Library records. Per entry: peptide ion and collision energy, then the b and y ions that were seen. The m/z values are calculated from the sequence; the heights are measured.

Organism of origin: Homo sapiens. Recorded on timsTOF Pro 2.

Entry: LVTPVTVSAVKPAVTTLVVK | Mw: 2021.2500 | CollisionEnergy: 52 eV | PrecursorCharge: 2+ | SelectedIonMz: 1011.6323
m/e|RelativeIntensity [%]|ion
411.260|100|b4
660.429|56|y6
710.445|82|b7
868.514|45|b9
927.587|44|y9
1055.682|48|y10
1154.751|55|y11
1225.788|37|y12
1312.820|30|y13

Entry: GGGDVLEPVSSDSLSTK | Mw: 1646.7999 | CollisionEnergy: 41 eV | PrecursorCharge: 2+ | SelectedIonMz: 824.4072
m/e|RelativeIntensity [%]|ion
335.193|23|y3
386.167|20|b5
499.251|33|b6
535.309|34|y5
628.294|15|b7
650.336|22|y6
725.346|16|b8
737.368|46|y7
824.400|40|y8
824.415|33|b9
923.468|15|y9
1020.521|100|y10
1113.506|15|b12
1149.563|23|y11
1262.647|16|y12
1361.716|16|y13

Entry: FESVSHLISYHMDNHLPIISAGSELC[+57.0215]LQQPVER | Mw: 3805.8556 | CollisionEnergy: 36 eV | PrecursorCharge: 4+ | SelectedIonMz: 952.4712
m/e|RelativeIntensity [%]|ion
500.283|75|y4
515.261|77|y8++
571.803|76|y9++
628.341|92|y5
679.840|71|y11++
708.351|66|y12++
756.400|79|y6
773.853|63|b13++
800.394|11|b7
843.928|52|y15++
869.484|31|y7
899.404|100|b15++
913.478|5|b8
948.996|73|y17++
955.946|56|b16++
1029.515|24|y8
1061.015|23|b18++
1117.557|77|b19++
1142.599|31|y9
1161.073|41|b20++
1196.591|15|b21++
1225.102|49|b22++
1271.641|51|y10
1333.139|42|b24++
1389.681|50|b25++

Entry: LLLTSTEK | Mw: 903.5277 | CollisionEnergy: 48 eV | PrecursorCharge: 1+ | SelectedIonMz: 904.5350
m/e|RelativeIntensity [%]|ion
340.259|100|b3
377.203|46|y3
441.307|59|b4
464.235|78|y4
565.283|71|y5
629.387|24|b6
678.367|76|y6
758.429|38|b7
791.451|55|y7

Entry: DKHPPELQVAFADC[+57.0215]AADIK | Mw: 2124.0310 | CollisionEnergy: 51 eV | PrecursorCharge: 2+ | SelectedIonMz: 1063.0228
m/e|RelativeIntensity [%]|ion
381.188|47|b3
478.241|78|b4
677.329|100|y6
704.336|30|b6
1044.547|72|b9
1081.498|19|y10
1180.567|55|y11
1262.653|46|b11
1333.690|41|b12

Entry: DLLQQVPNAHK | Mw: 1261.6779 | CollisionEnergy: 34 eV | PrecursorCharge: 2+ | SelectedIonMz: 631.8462
m/e|RelativeIntensity [%]|ion
284.172|96|y2
355.209|32|y3
469.252|59|y4
470.261|31|b4
566.305|55|y5
598.320|43|b5
665.373|23|y6
697.388|100|b6
793.432|56|y7
794.441|81|b7
921.490|44|y8
1034.574|26|y9
1116.580|52|b10

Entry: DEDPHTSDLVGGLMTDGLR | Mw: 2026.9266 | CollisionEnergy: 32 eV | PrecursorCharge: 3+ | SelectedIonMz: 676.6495
m/e|RelativeIntensity [%]|ion
345.224|52|y3
360.104|56|b3
460.237|78|y9++
460.251|52|y4
505.707|100|b9++
561.299|73|y5
594.215|74|b5
612.262|9|b12++
692.340|63|y6
695.263|24|b6
862.445|57|y8
892.436|46|y17++
897.322|31|b8
919.467|40|y9
1010.406|56|b9
1018.535|37|y10
1166.496|18|b11

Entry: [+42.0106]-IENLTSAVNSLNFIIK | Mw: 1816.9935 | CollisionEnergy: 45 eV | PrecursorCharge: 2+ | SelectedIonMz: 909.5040
m/e|RelativeIntensity [%]|ion
260.197|100|y2
373.281|20|y3
512.271|43|b4
520.349|49|y4
613.319|63|b5
870.457|70|b8
984.500|33|b9
1298.659|37|b12

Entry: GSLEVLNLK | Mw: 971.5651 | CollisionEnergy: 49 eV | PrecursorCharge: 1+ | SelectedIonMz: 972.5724
m/e|RelativeIntensity [%]|ion
374.240|85|y3
387.187|56|b4
486.256|56|b5
487.324|95|y4
586.392|60|y5
599.340|82|b6
713.383|41|b7
826.467|100|b8

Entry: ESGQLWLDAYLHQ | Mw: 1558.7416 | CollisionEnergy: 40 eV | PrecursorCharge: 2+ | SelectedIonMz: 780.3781
m/e|RelativeIntensity [%]|ion
274.103|23|b3
284.135|32|y2
397.219|49|y3
402.162|36|b4
515.246|30|b5
560.283|29|y4
631.320|34|y5
701.325|40|b6
746.347|27|y6
859.431|100|y7
929.436|31|b8
1000.473|4|b9
1045.510|46|y8
1158.594|18|y9

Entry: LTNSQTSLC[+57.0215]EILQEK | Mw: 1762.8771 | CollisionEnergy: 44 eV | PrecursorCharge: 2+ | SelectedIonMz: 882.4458
m/e|RelativeIntensity [%]|ion
276.155|62|y2
329.182|43|b3
404.214|45|y3
416.214|51|b4
517.298|37|y4
544.273|49|b5
630.382|25|y5
645.320|74|b6
732.352|20|b7
759.425|100|y6
845.436|29|b8
919.455|97|y7
1032.539|21|y8
1119.571|59|y9
1134.510|28|b10
1220.619|26|y10
1348.678|26|y11